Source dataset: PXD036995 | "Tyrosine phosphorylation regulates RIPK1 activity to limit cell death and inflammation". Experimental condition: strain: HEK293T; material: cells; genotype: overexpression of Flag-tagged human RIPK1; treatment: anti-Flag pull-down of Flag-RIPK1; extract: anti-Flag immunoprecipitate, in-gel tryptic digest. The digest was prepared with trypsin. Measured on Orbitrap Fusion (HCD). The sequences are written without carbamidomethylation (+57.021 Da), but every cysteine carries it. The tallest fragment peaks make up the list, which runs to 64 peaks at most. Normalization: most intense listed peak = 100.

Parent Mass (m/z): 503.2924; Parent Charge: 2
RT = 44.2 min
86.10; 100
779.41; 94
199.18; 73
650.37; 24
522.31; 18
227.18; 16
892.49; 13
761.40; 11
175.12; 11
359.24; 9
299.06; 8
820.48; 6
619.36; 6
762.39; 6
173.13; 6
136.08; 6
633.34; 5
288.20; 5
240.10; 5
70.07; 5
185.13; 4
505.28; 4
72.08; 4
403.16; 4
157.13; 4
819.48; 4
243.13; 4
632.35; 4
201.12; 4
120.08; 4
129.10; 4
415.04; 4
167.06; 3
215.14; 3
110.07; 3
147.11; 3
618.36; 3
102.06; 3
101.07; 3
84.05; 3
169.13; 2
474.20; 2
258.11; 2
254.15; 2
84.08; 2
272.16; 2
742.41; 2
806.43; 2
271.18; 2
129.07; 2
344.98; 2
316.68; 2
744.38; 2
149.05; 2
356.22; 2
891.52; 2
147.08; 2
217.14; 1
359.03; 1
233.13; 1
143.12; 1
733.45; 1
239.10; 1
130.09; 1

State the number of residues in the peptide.
Residue count: 8.

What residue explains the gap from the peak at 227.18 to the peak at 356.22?
The observed gap, 129.04, agrees with the residue mass of glutamate (E), 129.04.

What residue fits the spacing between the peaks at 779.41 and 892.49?
The spacing comes out at 113.08. That corresponds to leucine or isoleucine (L/I), residue mass 113.08.

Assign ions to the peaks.
175.12 y1 | 288.20 y2 | 359.24 y3 | 522.31 y4 | 650.37 y5 | 779.41 y6 | 892.49 y7 | 227.18 b2 | 356.22 b3 | 271.18 y2-NH3 | 505.28 y4-NH3 | 633.34 y5-NH3 | 761.40 y6-H2O | 199.18 a2 | 157.13 int AL-CO | 185.13 int AL | 215.14 int IE-CO | 240.10 int EQ-H2O | 243.13 int IE | 258.11 int EQ | 84.05 immonium E-H2O | 86.10 immonium L/I | 101.07 immonium Q | 102.06 immonium E | 136.08 immonium Y

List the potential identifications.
{"LIEQYALR": 0.99}

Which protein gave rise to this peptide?
Gamma-taxilin (TXLNG, Q9NUQ3), residues 279 to 286.

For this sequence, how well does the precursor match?
The mass error is +4.7 ppm, as the calculated m/z is 503.2900.